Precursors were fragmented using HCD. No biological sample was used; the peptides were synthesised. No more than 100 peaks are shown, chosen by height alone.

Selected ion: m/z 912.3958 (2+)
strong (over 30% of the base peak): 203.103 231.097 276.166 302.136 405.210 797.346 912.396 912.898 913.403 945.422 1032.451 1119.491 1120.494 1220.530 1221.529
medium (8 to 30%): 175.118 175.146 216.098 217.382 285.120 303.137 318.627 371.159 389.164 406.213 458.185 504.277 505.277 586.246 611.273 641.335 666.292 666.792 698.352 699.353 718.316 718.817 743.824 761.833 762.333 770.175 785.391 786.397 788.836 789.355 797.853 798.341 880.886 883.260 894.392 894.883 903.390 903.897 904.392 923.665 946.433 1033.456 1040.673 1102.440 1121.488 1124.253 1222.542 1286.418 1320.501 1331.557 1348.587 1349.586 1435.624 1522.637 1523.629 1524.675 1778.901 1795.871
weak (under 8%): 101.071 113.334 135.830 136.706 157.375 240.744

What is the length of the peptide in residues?
Its length is 17 residues.

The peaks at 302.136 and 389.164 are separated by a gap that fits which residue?
The step is 87.028; serine (S) has residue mass 87.032 and matches it.

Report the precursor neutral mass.
M = (m/z − 1.00728) × 2 = 1822.777 Da.

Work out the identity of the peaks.
- 1220.530: y11
- 1119.491: y10
- 912.898: precursor++ isotope
- 1120.494: y10 isotope
- 912.396: precursor++
- 1032.451: y9
- 231.097: b2
- 405.210: y3
- 1221.529: y11 isotope
- 276.166: y2
- 302.136: b3
- 913.403: precursor++ 2nd isotope
- 945.422: y8
- 203.103: a2
- 797.346: y15++
- 797.853: y15++ isotope
- 1348.587: y12
- 785.391: y7
- 1435.624: y13
- 504.277: y4
- 903.390: precursor-H2O++
- 903.897: precursor-H2O++ isotope
- 698.352: y6
- 1523.629: y14 isotope
- 1033.456: y9 isotope
- 641.335: y5
- 1349.586: y12 isotope
- 718.316: y13++
- 904.392: precursor-H2O++ 2nd isotope
- 761.833: y14++
- 762.333: y14++ isotope
- 1121.488: y10 2nd isotope
- 389.164: b4
- 718.817: y13++ isotope
- 1522.637: y14
- 788.836: y15-NH3++
- 1102.440: y10-NH3
- 786.397: y7 isotope
- 586.246: b6-H2O
- 1331.557: y12-NH3
- 699.353: y6 isotope
- 406.213: y3 isotope
- 1320.501: b13
- 371.159: b4-H2O
- 666.792: y12-NH3++ isotope
- 303.137: b3 isotope
- 458.185: b5-H2O
- 666.292: y12-NH3++
- 175.118: y1
- 946.433: y8 isotope
- 216.098: int. SQ
- 505.277: y4 isotope
- 1222.542: y11 2nd isotope
- 101.071: immonium Q

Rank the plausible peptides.
TEASSQTSSC[+57.0215]SGHVETR
Certainty: near certain, 99%
Other contenders: none